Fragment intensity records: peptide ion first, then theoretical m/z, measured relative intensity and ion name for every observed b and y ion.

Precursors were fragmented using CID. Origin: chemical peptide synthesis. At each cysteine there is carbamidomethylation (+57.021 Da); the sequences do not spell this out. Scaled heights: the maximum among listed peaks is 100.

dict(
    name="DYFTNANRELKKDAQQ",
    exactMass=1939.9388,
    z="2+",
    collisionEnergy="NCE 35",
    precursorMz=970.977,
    ions={346.172: (2.0, "y3"), 426.166: (5.0, "b3"), 461.199: (4.0, "y4"), 527.214: (2.0, "b4"), 556.244: (1.0, "b9^2+"), 589.294: (24.0, "y5"), 641.257: (2.0, "b5"), 650.852: (2.0, "y11^2+"), 676.833: (3.0, "b11^2+"), 707.873: (3.0, "y12^2+"), 712.294: (5.0, "b6"), 717.389: (16.0, "y6"), 740.881: (26.0, "b12^2+"), 758.397: (6.0, "y13^2+"), 798.394: (33.0, "b13^2+"), 826.337: (2.0, "b7"), 830.473: (9.0, "y7"), 831.932: (9.0, "y14^2+"), 833.913: (22.0, "b14^2+"), 897.942: (100.0, "b15^2+"), 913.463: (73.0, "y15^2+"), 959.516: (2.0, "y8"), 982.438: (4.0, "b8"), 1111.480: (17.0, "b9"), 1115.617: (3.0, "y9"), 1224.564: (33.0, "b10"), 1229.660: (5.0, "y10"), 1300.697: (4.0, "y11"), 1352.659: (48.0, "b11"), 1414.740: (2.0, "y12"), 1480.754: (19.0, "b12"), 1515.787: (2.0, "y13"), 1595.781: (8.0, "b13"), 1666.818: (6.0, "b14")}
)

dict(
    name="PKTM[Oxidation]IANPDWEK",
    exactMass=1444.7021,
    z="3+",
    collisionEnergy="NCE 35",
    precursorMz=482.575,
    ions={147.113: (1.0, "y1"), 226.155: (3.0, "b2"), 276.155: (1.0, "y2"), 289.134: (1.0, "y4^2+"), 294.165: (4.0, "b5^2+"), 327.203: (1.0, "b3"), 329.683: (11.0, "b6^2+"), 337.661: (59.0, "y5^2+"), 386.705: (17.0, "b7^2+"), 394.682: (11.0, "y6^2+"), 430.201: (2.0, "y7^2+"), 435.231: (2.0, "b8^2+"), 462.235: (13.0, "y3"), 474.238: (7.0, "b4"), 492.745: (2.0, "b9^2+"), 560.261: (1.0, "y9^2+"), 577.262: (8.0, "y4"), 585.784: (1.0, "b10^2+"), 587.322: (5.0, "b5"), 610.784: (4.0, "y10^2+"), 650.306: (6.0, "b11^2+"), 658.359: (23.0, "b6"), 674.314: (100.0, "y5"), 772.402: (15.0, "b7"), 788.357: (50.0, "y6"), 859.394: (5.0, "y7")}
)

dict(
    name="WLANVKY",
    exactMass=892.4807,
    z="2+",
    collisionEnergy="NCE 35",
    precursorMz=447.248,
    ions={182.081: (13.0, "y1"), 300.171: (33.0, "b2"), 310.176: (5.0, "y2"), 354.208: (2.0, "y6^2+"), 356.711: (3.0, "b6^2+"), 371.208: (5.0, "b3"), 409.245: (2.0, "y3"), 485.251: (1.0, "b4"), 523.287: (9.0, "y4"), 584.319: (8.0, "b5"), 594.325: (100.0, "y5"), 707.409: (11.0, "y6"), 712.414: (11.0, "b6")}
)

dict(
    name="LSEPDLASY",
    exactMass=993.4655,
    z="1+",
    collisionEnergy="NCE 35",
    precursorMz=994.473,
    ions={453.234: (1.0, "y4"), 542.246: (7.0, "b5"), 655.330: (21.0, "b6"), 665.314: (100.0, "y6"), 726.367: (67.0, "b7"), 794.357: (13.0, "y7"), 813.399: (29.0, "b8"), 881.389: (2.0, "y8")}
)

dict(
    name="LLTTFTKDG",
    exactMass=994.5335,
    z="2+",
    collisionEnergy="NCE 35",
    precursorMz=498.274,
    ions={191.066: (5.0, "y2"), 227.175: (28.3, "b2"), 319.161: (5.0, "y3"), 328.223: (10.0, "b3"), 385.190: (8.3, "y7^2+"), 420.209: (15.0, "y4"), 429.271: (3.3, "b4"), 460.758: (23.3, "b8^2+"), 567.277: (18.3, "y5"), 576.339: (5.0, "b5"), 668.325: (20.0, "y6"), 677.387: (3.3, "b6"), 769.373: (100.0, "y7"), 805.482: (13.3, "b7"), 882.457: (1.7, "y8")}
)

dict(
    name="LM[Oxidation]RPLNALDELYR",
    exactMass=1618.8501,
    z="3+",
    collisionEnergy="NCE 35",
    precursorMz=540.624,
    ions={175.119: (2.0, "y1"), 261.127: (2.0, "b2"), 314.186: (2.0, "b5^2+"), 338.182: (13.0, "y2"), 348.172: (4.0, "y5^2+"), 371.207: (12.0, "b6^2+"), 404.714: (8.0, "y6^2+"), 406.726: (71.0, "b7^2+"), 417.228: (4.0, "b3"), 440.232: (11.0, "y7^2+"), 451.266: (16.0, "y3"), 463.268: (77.0, "b8^2+"), 497.254: (3.0, "y8^2+"), 514.281: (4.0, "b4"), 520.781: (31.0, "b9^2+"), 580.309: (22.0, "y4"), 585.303: (18.0, "b10^2+"), 602.322: (4.0, "y10^2+"), 627.365: (5.0, "b5"), 641.845: (9.0, "b11^2+"), 680.373: (22.0, "y11^2+"), 695.336: (100.0, "y5"), 723.376: (3.0, "b12^2+"), 741.408: (7.0, "b6"), 753.890: (6.0, "y12^2+"), 808.420: (20.0, "y6"), 812.445: (17.0, "b7"), 879.457: (6.0, "y7"), 925.529: (6.0, "b8"), 993.500: (1.0, "y8")}
)

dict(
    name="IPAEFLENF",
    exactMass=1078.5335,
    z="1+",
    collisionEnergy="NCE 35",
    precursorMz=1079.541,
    ions={411.224: (10.0, "b4"), 558.292: (66.0, "b5"), 669.324: (12.0, "y5"), 671.376: (53.0, "b6"), 798.367: (5.0, "y6"), 800.419: (60.0, "b7"), 869.404: (8.0, "y7"), 914.462: (100.0, "b8"), 966.457: (12.0, "y8")}
)

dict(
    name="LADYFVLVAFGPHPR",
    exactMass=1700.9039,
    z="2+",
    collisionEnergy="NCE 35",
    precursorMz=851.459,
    ions={272.172: (7.0, "y2"), 300.155: (3.0, "b3"), 409.231: (2.0, "y3"), 463.219: (2.0, "b4"), 497.285: (4.0, "y9^2+"), 506.283: (19.0, "y4"), 546.819: (5.0, "y10^2+"), 563.305: (58.0, "y5"), 610.287: (7.0, "b5"), 620.353: (6.0, "y11^2+"), 701.885: (21.0, "y12^2+"), 709.356: (22.0, "b6"), 710.373: (61.0, "y6"), 759.399: (18.0, "y13^2+"), 764.403: (3.0, "b14^2+"), 781.410: (100.0, "y7"), 794.917: (7.0, "y14^2+"), 822.440: (18.0, "b7"), 880.479: (66.0, "y8"), 921.508: (13.0, "b8"), 992.545: (15.0, "b9"), 993.563: (72.0, "y9"), 1092.631: (38.0, "y10"), 1139.614: (7.0, "b10"), 1196.635: (4.0, "b11"), 1239.700: (16.0, "y11"), 1402.763: (3.0, "y12"), 1430.747: (14.0, "b13"), 1517.790: (1.0, "y13")}
)